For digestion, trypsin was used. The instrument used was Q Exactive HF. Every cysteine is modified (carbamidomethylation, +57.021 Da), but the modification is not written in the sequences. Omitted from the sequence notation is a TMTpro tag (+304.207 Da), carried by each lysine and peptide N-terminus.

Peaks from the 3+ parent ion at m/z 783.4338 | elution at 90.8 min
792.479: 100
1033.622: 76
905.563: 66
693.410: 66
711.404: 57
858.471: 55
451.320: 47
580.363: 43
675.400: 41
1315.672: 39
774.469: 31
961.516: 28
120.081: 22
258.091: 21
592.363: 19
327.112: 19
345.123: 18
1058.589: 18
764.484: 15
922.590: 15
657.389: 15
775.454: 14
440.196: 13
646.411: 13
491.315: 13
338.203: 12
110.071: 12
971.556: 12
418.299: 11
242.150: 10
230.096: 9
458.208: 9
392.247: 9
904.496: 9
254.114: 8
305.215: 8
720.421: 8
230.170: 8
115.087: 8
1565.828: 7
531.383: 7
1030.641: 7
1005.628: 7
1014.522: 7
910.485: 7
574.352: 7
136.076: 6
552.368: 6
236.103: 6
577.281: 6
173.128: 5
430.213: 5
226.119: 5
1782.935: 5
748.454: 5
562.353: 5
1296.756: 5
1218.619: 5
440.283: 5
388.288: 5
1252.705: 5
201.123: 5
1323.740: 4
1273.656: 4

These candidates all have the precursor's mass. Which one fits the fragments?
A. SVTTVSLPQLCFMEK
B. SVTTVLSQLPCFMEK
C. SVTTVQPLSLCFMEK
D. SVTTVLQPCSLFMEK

Pick D, SVTTVLQPCSLFMEK. Per candidate, the matched b and y ions number 9 for A, 10 for B, 10 for C and 15 for D.

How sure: firm
What each peak is: imm F (120.081), internal-VT-CO (173.128), internal-VT (201.123), internal-QP (226.119), internal-PC-CO (230.096), internal-LQ (242.150), internal-PC (258.091), tag ion (305.215), internal-PCS-H2O (327.112), internal-PCS (345.123), b1 (392.247), y1 (451.320), internal-PCSL (458.208), b2 (491.315), y2-H2O (562.353), b3-H2O (574.352), y2 (580.363), b3 (592.363), b4-H2O (675.400), b4 (693.410), y3 (711.404), a5 (764.484), b5-H2O (774.469), b5 (792.479), y4 (858.471), b6 (905.563), y5 (971.556), a7 (1005.628), b7 (1033.622), y6 (1058.589), y7 (1218.619), y8 (1315.672)